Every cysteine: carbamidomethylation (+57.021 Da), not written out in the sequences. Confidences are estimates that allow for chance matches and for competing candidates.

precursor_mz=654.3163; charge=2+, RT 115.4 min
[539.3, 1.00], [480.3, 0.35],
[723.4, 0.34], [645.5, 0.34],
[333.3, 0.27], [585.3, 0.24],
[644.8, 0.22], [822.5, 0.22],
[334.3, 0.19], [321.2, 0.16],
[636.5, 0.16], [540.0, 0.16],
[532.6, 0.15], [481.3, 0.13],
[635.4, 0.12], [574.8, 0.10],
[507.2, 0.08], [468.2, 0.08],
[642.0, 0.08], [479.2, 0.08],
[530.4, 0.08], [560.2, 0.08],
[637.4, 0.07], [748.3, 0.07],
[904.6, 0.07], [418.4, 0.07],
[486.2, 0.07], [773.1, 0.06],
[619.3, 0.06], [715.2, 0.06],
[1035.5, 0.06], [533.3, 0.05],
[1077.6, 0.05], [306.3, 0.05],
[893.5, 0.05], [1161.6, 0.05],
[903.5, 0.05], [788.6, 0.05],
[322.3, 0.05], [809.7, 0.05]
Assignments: 723.4 [y5], 822.5 [y6 +V], 893.5 [y7 +A], 1077.6 [y9 +PS], 539.3 [y9^2], 486.2 [b5], 585.3 [b6 +V], 748.3 [b7 +Y], 1161.6 [b10 +NWI], 530.4 [y9-H2O^2], 468.2 [b5-H2O], 645.5 [parent-H2O^2]
Possible peptides:
1) DDPSAVYNWIK 99%
Formula: C60H86N14O19
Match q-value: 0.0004
Neutral mass: 1306.618 Da

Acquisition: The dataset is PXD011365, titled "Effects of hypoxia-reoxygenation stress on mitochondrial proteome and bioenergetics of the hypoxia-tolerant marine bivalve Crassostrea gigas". Species of origin: Magallana gigas. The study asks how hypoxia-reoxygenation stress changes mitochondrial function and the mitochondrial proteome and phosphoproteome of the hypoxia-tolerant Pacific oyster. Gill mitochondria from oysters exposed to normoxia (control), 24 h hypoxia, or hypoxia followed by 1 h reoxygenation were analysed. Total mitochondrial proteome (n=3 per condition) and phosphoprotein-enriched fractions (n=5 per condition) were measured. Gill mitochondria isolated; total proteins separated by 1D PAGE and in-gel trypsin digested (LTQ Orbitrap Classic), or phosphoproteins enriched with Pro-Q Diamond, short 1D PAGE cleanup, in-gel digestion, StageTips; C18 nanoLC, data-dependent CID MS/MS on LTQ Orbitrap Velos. Experimental condition: material: gill mitochondria; extract: phosphoprotein-enriched mitochondrial proteins. Digestion of the proteins employed trypsin. The method of fragmentation was CID. Expect fragment mass errors of up to 0.5 m/z.